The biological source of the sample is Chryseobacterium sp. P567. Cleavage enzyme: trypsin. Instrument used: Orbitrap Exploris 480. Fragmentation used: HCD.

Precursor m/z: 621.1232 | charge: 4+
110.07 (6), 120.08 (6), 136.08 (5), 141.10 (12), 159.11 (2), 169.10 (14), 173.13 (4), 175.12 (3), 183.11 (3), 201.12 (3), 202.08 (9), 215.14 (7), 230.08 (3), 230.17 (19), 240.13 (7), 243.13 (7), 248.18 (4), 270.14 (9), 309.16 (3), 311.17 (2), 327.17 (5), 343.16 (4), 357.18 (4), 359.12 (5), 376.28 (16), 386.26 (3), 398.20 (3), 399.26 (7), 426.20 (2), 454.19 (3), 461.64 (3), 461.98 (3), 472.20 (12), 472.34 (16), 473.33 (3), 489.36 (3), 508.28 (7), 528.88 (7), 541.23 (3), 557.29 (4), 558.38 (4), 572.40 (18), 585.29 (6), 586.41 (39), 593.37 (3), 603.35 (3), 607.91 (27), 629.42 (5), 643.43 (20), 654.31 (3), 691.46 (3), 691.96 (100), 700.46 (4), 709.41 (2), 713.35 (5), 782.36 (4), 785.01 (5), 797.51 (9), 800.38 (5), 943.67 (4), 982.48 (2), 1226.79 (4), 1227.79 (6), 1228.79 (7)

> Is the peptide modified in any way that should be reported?
Yes. What should be reported: a TMT 6/10/11-plex tag on K16 and a TMT 6/10/11-plex tag on K19.

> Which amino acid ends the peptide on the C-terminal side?
Residue: lysine (K).

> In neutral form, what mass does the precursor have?
The calculation (m/z − 1.00728) × 4 returns 2480.464 Da.

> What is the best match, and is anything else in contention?
1. IENDIQSISVPAASIK[TMT6plex]PIK[TMT6plex] (0.99)

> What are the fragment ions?
691.96 y9++
586.41 y3
607.91 y7++
643.43 y8++
230.17 cleaved tag
572.40 y6++
376.28 y1
472.34 y4++
169.10 int. PA
141.10 int. PA-CO
472.20 b4
797.51 int. PAASIK[TMT6plex]
528.88 y5++
243.13 b2
240.13 int. PAA
215.14 a2
585.29 b5
629.42 int. ASIK[TMT6plex]
359.12 int. END
713.35 b6
785.01 y11++
800.38 b7
327.17 int. PAAS
782.36 b7-H2O
173.13 int. SI-CO
343.16 int. NDI
558.38 int. SIK[TMT6plex]
557.29 a5
943.67 y4
357.18 b3
461.98 y9+++ isotope
489.36 y2
201.12 int. SI
461.64 y9+++
183.11 int. SI-H2O
230.08 int. ND
454.19 b4-H2O
982.48 b9-H2O

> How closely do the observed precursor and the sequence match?
The computed m/z is 621.1228; the error is therefore +0.7 ppm.

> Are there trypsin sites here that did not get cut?
No.

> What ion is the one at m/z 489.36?
For m/z 489.36, the assignment is y2: the last 2 residues (IK), charge 1+.

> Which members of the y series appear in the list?
y1, y2, y3, y4, y5, y6, y7, y8, y9 and y11.